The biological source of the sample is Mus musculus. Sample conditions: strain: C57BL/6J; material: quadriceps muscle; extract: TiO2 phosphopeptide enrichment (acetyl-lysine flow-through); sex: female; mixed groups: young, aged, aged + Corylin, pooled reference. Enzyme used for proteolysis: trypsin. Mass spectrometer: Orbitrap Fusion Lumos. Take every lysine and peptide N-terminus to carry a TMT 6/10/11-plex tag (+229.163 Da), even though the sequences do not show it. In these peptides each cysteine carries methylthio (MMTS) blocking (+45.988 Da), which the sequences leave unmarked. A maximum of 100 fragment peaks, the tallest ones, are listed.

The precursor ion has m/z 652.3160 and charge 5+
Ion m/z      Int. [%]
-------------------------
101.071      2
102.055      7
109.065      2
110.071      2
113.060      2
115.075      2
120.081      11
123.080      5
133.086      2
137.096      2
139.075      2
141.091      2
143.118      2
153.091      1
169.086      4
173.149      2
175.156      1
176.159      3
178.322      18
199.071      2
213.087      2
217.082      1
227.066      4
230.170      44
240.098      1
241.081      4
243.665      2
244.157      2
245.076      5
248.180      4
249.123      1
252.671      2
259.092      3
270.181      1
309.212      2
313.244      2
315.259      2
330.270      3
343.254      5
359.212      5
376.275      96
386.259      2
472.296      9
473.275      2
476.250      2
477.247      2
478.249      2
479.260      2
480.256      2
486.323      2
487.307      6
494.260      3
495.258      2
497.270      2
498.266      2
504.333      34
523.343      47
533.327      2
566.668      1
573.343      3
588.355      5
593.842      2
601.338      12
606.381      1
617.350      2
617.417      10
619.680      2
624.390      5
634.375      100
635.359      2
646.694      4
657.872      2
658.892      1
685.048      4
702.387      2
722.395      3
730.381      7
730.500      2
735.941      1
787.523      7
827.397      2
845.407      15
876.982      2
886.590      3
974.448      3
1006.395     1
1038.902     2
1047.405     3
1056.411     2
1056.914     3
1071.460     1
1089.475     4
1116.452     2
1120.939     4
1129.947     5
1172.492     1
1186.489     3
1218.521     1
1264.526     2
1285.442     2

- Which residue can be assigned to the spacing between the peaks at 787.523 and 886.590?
  Spacing 99.067 -> valine (V), residue mass 99.068.

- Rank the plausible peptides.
  LEEEDEDEEDGERGCTFLVGLIQK, probability 99%

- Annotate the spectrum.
  376.28 is y1 | 504.33 is y2 | 252.67 is y2++ | 617.42 is y3 | 309.21 is y3++ | 730.50 is y4 | 787.52 is y5 | 886.59 is y6 | 343.25 is b1 | 472.30 is b2 | 601.34 is b3 | 730.38 is b4 | 845.41 is b5 | 974.45 is b6 | 1089.48 is b7 | 1218.52 is b8 | 1056.41 is b16++ | 1129.95 is b17++ | 1186.49 is b18++ | 1264.53 is b20++ | 486.32 is y2-H2O | 487.31 is y2-NH3 | 244.16 is y2-NH3++ | 827.40 is b5-H2O | 1071.46 is b7-H2O | 1047.41 is b16-H2O++ | 1120.94 is b17-H2O++ | 315.26 is a1 | 573.34 is a3 | 702.39 is a4 | 217.08 is internal-ED-CO | 227.07 is internal-ED-H2O | 241.08 is internal-EE-H2O | 245.08 is internal-ED | 249.12 is internal-TF | 259.09 is internal-EE | 270.18 is internal-LVG | 101.07 is Q immonium | 102.06 is E immonium | 120.08 is F immonium | 230.17 is intact tag | 1056.91 is b16++ 13C

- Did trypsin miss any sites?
  The number of missed sites is 1: after R13.

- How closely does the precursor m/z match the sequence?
  The error is -2.6 ppm relative to the theoretical m/z of 652.3177.

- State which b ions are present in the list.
  b1, b2, b3, b4, b5, b6, b7, b8, b16, b17, b18 and b20.

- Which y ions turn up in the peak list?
  y1, y2, y3, y4, y5 and y6.